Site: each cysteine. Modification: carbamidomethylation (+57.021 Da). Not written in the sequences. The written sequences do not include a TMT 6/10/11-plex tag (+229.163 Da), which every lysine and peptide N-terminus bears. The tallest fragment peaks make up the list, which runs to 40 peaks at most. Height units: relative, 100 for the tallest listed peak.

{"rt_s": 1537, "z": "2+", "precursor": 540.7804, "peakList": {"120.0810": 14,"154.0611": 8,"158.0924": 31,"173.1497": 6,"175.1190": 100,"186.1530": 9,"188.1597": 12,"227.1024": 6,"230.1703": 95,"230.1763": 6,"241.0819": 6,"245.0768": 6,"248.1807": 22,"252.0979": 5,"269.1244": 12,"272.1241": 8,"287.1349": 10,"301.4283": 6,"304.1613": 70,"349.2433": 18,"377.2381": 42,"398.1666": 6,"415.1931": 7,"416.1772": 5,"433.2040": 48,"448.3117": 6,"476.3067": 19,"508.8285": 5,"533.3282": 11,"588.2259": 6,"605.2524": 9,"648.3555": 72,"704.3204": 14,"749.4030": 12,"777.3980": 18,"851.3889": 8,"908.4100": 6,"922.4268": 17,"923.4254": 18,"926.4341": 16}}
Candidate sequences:
* FVGDEER	near certain, 99%
Chemical formula: C44[13C]4H74N11[15N]O16; Mass error: +1.1 ppm; Intensity explained: 78%; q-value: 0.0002; From protein: EPM2A-interacting protein 1 (Epm2aip1, Q8VEH5); Species: Mus musculus; Precursor neutral mass: 1079.546 Da; Order taken from the database: none
Peak identities: 175.1190 = y1; 304.1613 = y2; 433.2040 = y3; 605.2524 = y5; 704.3204 = y6; 377.2381 = b1; 476.3067 = b2; 533.3282 = b3; 648.3555 = b4; 777.3980 = b5; 158.0924 = y1-NH3; 287.1349 = y2-NH3; 415.1931 = y3-H2O; 416.1772 = y3-NH3; 588.2259 = y5-NH3; 349.2433 = a1; 448.3117 = a2; 749.4030 = a5; 245.0768 = int(DE); 272.1241 = int(VGD); 120.0810 = immonium F; 230.1703 = whole tag

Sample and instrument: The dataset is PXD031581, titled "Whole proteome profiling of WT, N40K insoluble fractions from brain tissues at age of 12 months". The sample was prepared from Mus musculus. The sample: run type: fraction series; material: hippocampus; time: 12 months of age; extract: RIPA-insoluble fraction (8 M urea, 2% SDS); tmt mix: wild type and N40K transgenic; fraction: 28. Proteolysis was carried out with trypsin. Acquisition details: instrument Q Exactive HF, fragmentation HCD.